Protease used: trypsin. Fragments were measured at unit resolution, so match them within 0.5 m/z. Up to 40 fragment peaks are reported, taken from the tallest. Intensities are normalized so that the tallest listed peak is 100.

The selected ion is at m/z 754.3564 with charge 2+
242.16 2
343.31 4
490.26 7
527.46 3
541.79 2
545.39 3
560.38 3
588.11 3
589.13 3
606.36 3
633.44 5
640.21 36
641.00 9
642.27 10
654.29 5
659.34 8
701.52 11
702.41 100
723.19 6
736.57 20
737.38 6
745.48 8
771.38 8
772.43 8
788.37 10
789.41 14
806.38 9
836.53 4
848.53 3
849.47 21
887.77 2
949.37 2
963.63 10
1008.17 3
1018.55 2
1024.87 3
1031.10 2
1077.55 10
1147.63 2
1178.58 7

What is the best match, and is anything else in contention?
LSETNNFPDFTGR[Label:13C(6)15N(4)]
Certainty: 99%
Close rivals: none close

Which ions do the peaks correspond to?
y2 (242.16) | y3 (343.31) | y4 (490.26) | y6 (702.41) | y7 (849.47) | y8 (963.63) | y9 (1077.55) | y10 (1178.58) | y11^2 (654.29) | b5 (545.39) | b6 (659.34) | b7 (806.38) | b9 (1018.55) | b6-17 (642.27) | b7-18 (788.37) | b7-17 (789.41) | b10-18 (1147.63) | parent-18^2 (745.48)

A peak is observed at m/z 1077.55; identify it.
The annotation at m/z 1077.55 is y9, which stands for the last 9 residues (NNFPDFTGR), charge 1+.

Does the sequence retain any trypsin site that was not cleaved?
No missed sites.

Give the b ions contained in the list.
b5, b6, b7 and b9.

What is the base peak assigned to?
Ion y6 is the peak at m/z 702.41: the last 6 residues (PDFTGR), charge 1+.